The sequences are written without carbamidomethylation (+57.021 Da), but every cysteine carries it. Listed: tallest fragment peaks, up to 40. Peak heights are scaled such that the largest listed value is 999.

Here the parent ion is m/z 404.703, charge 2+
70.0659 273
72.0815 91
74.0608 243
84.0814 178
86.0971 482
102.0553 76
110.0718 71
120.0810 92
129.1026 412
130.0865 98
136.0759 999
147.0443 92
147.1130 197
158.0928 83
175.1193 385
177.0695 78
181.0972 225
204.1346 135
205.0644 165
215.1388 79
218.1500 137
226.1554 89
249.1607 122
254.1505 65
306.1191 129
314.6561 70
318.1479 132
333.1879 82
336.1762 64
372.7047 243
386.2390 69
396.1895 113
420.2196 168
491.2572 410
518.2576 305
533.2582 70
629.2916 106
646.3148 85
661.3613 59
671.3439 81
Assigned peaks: 175.12 [y1 +R], 333.19 [y3 +SA], 420.22 [y4 +S], 491.26 [y5 +A], 661.36 [y7 +GL], 205.06 [b2 +M[+15.9949]G], 318.15 [b3 +L], 158.09 [y1-NH3], 254.15 [b3-CH4SO], 177.07 [a2], 372.70 [prec-CH4SO(2+)], 396.19 [prec-NH3(2+)], 86.10 [L/I immonium]
Likeliest peptide: M[+15.9949]GLASSAR
Confidence in the match: 99%
Precursor neutral mass: 807.391 Da
Stretches of unproven order: S6-A7

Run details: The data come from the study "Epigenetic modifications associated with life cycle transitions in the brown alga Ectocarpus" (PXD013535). The sample was prepared from Ectocarpus siliculosus. Recorded for this sample: strain: Ec32; material: histones from isolated nuclei; extract: acid-extracted histones, SDS-PAGE gel band, protease digest. Digestion of the proteins employed trypsin. Instrument used: Q Exactive HF-X. Fragmentation used: HCD.